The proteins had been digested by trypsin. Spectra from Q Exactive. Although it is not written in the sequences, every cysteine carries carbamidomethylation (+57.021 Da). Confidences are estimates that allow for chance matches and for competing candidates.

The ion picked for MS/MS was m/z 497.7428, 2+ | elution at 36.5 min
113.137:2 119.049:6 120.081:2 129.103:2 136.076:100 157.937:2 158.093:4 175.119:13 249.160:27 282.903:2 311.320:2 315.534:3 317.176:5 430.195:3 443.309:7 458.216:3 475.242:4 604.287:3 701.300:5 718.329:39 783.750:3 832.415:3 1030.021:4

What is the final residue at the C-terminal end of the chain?
It is arginine (R).

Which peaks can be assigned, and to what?
136.076: imm. Y, 718.329: y_5+, 249.160: a_2+, 175.119: y_1+, 701.300: y_5-NH3+, 475.242: y_3+, 158.093: y_1-NH3+, 604.287: y_4+, 458.216: y_3-NH3+

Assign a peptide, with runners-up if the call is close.
YLNENWR
Probability correct: 98%